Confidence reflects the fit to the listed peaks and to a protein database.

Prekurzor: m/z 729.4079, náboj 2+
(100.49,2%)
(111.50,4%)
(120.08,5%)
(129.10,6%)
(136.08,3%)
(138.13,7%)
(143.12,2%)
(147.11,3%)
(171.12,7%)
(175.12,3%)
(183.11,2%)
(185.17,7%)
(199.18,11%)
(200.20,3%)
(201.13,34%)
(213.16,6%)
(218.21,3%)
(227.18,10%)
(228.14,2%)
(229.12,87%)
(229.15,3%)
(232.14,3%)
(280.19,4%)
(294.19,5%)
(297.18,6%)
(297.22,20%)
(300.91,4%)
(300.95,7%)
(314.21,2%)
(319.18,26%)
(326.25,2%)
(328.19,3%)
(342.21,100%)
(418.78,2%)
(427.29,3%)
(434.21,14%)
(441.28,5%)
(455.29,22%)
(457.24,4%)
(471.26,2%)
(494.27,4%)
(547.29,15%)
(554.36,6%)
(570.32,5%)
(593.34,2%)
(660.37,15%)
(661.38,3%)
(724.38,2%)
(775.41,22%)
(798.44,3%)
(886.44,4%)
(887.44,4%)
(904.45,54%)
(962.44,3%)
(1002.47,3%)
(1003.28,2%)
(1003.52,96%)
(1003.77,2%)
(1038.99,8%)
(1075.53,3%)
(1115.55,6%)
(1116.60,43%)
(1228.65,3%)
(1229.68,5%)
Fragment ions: 342.21: b3 | 1003.52: y9 | 229.12: b2 | 904.45: y8 | 1116.60: y10 | 201.13: a2 | 319.18: y3 | 775.41: y7 | 455.29: b4 | 547.29: y5 | 660.37: y6 | 434.21: y4 | 199.18: int. LL-CO | 227.18: int. LL | 185.17: int. IV-CO | 213.16: int. IV | 554.36: b5 | 1229.68: y11 | 887.44: y8-H2O M+1 | 457.24: int. IVED | 886.44: y8-H2O | 232.14: y2 | 427.29: a4 | 175.12: y1 | 798.44: b7 | 326.25: int. LIV | 314.21: a3
Sequence: DLLIVEDIIDSGR
Match confidence: likely, 65%
Competing matches: DIIIVEDIIDSGR (unlikely, 25%); DILIVEDIIDSGR (unlikely, 10%)
Precursor neutral mass: 1456.801 Da

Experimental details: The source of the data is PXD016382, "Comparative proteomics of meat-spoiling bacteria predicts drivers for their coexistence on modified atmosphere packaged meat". The peptides come from proteins digested with trypsin. Data were collected with HCD fragmentation on Q Exactive HF-X.